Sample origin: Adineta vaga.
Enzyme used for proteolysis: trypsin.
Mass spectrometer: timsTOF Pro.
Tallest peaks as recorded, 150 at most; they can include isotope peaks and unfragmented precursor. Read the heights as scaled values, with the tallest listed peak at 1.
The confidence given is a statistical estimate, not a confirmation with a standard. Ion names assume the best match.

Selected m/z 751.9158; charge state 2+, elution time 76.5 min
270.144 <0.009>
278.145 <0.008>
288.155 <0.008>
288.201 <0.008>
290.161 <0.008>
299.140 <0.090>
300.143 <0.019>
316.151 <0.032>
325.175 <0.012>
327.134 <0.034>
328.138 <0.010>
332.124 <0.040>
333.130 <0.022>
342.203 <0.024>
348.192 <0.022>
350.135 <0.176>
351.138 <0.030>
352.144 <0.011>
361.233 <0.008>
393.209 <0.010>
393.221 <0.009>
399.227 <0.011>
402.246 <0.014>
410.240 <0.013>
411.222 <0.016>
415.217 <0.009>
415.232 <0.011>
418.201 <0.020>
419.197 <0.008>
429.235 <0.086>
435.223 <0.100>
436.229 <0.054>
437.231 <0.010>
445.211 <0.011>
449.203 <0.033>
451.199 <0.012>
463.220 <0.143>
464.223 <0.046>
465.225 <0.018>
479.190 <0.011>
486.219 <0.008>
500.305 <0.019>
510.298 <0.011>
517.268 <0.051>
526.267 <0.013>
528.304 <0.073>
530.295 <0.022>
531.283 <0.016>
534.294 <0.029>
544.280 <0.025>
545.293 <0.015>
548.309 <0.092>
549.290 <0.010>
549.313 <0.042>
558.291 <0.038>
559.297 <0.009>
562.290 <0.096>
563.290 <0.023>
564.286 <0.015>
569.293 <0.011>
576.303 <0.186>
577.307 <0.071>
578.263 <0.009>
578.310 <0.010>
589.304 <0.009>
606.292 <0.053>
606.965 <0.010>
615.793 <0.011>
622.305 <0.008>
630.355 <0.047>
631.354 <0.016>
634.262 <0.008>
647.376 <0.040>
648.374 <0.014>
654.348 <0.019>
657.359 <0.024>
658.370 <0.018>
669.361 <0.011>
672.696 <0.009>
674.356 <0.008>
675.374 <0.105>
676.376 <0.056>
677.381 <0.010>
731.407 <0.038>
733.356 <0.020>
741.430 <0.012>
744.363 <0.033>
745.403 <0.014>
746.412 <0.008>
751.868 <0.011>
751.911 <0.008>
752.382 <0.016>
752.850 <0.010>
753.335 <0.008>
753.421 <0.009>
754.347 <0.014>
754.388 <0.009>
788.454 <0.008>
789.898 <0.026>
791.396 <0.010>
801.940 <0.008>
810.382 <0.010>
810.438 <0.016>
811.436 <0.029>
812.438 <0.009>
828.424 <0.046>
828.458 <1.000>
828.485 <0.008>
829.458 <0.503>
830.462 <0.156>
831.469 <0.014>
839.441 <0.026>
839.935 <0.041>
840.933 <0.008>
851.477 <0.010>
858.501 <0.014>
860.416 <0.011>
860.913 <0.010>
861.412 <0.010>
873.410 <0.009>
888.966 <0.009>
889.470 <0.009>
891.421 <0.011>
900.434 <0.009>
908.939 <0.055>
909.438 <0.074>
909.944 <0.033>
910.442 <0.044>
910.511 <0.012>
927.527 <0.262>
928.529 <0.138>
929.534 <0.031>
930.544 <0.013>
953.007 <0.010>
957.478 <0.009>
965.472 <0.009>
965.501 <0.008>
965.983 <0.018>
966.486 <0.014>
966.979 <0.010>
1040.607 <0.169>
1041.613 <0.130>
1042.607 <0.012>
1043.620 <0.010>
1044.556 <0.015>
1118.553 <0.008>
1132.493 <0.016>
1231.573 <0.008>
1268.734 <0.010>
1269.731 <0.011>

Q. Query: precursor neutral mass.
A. Applying (m/z − 1.00728) × 2 yields 1501.817 Da.

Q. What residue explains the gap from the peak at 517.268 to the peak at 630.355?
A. The residue mass of leucine or isoleucine (L/I) is 113.084, which matches the gap of 113.087.

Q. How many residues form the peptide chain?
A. Peptide length = 13 residues.

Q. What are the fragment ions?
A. 828.458 -> y7, 829.458 -> y7 isotope, 927.527 -> y8, 576.303 -> b5, 350.135 -> b3, 1040.607 -> y9, 830.462 -> y7 2nd isotope, 463.220 -> b4, 928.529 -> y8 isotope, 1041.613 -> y9 isotope, 675.374 -> b6, 435.223 -> a4, 548.309 -> a5, 429.235 -> internal-SDIL, 577.307 -> b5 isotope, 676.376 -> b6 isotope, 436.229 -> a4 isotope, 517.268 -> y4, 630.355 -> y5, 464.223 -> b4 isotope, 549.313 -> a5 isotope, 647.376 -> a6, 332.124 -> b3-H2O, 558.291 -> b5-H2O, 731.407 -> y6, 316.151 -> internal-SDI, 929.534 -> y8 2nd isotope, 351.138 -> b3 isotope, 811.436 -> y7-NH3, 657.359 -> b6-H2O, 342.203 -> internal-DIL, 654.348 -> internal-PTIDNI, 465.225 -> b4 2nd isotope, 810.438 -> y7-H2O, 631.354 -> y5 isotope, 648.374 -> a6 isotope, 402.246 -> y3, 831.469 -> y7 3rd isotope, 930.544 -> y8 3rd isotope, 910.511 -> y8-NH3, 1042.607 -> y9 2nd isotope, 445.211 -> b4-H2O, 352.144 -> b3 2nd isotope, 1269.731 -> y11 isotope, 437.231 -> a4 2nd isotope, 578.310 -> b5 2nd isotope, 1268.734 -> y11, 677.381 -> b6 2nd isotope, 1043.620 -> y9 3rd isotope, 559.297 -> b5-H2O isotope, 812.438 -> y7-NH3 isotope, 751.911 -> precursor^2, 288.201 -> y2

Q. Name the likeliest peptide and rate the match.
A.
#1 FSDILVPTIDNIR | almost certain

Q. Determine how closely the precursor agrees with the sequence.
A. The error is +2.0 ppm relative to the theoretical m/z of 751.9143.

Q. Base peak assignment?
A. The peak at m/z 828.458 is y7: the last 7 residues (PTIDNIR), charge 1+.